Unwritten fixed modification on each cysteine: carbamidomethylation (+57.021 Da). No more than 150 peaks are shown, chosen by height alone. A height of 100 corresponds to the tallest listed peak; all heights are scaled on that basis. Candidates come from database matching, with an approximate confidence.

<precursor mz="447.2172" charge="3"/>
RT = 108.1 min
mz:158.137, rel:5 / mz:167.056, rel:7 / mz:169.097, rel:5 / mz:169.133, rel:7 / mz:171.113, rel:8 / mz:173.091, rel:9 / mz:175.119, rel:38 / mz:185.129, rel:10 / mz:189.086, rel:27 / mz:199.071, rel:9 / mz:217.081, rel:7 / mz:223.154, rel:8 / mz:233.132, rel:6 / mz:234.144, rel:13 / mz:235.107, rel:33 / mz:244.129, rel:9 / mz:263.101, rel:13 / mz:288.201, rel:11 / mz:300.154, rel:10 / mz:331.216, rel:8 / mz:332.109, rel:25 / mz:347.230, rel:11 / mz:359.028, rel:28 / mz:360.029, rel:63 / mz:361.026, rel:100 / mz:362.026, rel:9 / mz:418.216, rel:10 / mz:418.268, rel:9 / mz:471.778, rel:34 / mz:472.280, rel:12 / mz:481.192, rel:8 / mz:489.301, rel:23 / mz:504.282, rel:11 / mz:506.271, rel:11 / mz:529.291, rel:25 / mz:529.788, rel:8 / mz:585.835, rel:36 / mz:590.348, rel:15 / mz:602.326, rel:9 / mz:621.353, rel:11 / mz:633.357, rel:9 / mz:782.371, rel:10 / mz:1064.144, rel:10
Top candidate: DTDFAAETAALSK, secure
Elemental formula: C57H90N14O23; Precursor mass error: -0.4 ppm; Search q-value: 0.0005; Organism: Pseudomonas aeruginosa
Annotated peaks: 189.086 -> a2; 199.071 -> b2-H2O; 217.081 -> b2; 234.144 -> y2; 332.109 -> b3; 347.230 -> y3; 418.268 -> y4; 489.301 -> y5; 590.348 -> y6

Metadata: Sampled organism(s): Pseudomonas aeruginosa PAO1. The sample: material: cells; medium: M9 minimal medium; time: 16 h (mid-log phase). Protease for the digest: trypsin. The mass spectrometer used for acquisition was Q Exactive.